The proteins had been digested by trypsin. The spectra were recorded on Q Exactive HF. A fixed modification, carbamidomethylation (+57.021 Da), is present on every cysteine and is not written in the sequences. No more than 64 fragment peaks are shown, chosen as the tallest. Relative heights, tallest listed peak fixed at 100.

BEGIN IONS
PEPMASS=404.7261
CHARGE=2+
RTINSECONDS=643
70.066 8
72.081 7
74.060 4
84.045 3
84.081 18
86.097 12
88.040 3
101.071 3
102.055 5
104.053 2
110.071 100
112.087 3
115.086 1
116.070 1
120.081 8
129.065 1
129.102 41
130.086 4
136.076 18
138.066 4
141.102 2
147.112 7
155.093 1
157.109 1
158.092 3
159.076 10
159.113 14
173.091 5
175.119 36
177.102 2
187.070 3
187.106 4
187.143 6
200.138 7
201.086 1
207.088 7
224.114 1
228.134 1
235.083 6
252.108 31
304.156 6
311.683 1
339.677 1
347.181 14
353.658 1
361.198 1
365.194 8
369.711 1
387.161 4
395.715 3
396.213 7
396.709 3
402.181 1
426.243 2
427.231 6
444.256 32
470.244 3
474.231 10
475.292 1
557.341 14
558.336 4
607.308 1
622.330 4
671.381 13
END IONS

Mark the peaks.
imm(P) at 70.07, imm(T) at 74.06, imm(L/I) at 86.10, imm(H) at 110.07, imm(R-NH3) at 112.09, y1-H2O at 157.11, y1-NH3 at 158.09, internal TA at 173.09, y1 at 175.12, internal NI-CO at 200.14, a2 at 224.11, internal NI at 228.13, b2-NH3 at 235.08, b2 at 252.11, b3-H2O at 347.18, b3 at 365.19, parent-H2O 2+ at 395.72, parent-NH3 2+ at 396.21, y4-H2O at 426.24, y4-NH3 at 427.23, y4 at 444.26, y5 at 557.34, y6 at 671.38

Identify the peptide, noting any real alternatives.
HNIPTAR
Match confidence: 0.95
Alternative assignments: n/a

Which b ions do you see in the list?
b2 and b3.